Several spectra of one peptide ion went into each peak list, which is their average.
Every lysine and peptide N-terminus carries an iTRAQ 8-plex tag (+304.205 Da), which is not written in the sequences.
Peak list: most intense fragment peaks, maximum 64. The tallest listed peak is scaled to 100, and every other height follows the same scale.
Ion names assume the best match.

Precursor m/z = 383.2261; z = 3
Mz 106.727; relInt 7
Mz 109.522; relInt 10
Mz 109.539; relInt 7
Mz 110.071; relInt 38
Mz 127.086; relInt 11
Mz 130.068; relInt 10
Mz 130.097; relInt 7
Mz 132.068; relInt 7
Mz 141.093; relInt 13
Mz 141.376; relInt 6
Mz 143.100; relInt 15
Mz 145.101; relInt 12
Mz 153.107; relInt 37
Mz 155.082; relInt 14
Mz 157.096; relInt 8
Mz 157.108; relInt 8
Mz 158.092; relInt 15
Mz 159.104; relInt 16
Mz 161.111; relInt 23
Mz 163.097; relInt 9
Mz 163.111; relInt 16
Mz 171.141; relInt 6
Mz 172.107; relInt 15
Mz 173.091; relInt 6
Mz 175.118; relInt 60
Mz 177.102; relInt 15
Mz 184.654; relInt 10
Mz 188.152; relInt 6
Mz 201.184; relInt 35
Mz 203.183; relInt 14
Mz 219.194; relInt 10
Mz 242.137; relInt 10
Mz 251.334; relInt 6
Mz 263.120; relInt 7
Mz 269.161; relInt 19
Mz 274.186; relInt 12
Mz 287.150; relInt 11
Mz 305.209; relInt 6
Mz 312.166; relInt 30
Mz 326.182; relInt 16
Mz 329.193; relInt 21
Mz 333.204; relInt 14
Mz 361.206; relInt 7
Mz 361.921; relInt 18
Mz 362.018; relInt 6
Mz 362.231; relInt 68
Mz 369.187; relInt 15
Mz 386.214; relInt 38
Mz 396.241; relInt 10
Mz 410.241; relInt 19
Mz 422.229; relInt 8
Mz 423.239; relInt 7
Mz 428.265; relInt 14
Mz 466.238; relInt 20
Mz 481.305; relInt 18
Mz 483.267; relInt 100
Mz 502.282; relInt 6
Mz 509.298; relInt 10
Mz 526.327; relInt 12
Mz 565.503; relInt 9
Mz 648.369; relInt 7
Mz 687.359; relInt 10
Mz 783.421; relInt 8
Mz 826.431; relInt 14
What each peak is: 175.118 y1; 329.193 y3; 386.214 y4; 483.267 y5; 242.137 y5 2+; 362.231 b1; 509.298 b2; 333.204 b3 2+; 410.241 b5 2+; 157.108 y1-H2O; 158.092 y1-NH3; 312.166 y3-NH3; 369.187 y4-NH3; 466.238 y5-NH3; 648.369 b3-NH3; 481.305 a2; 127.086 int. PG-CO; 155.082 int. PG; 305.209 intact tag
Peptide: GFRPGPGR
Match probability: 99%
Theoretical neutral mass: 1146.6565 Da | Matched intensity: 46% | Taxon: Arabidopsis thaliana | Order taken from the database: P6-G7

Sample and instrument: This sample is of Arabidopsis thaliana origin. Fragmentation was done with HCD.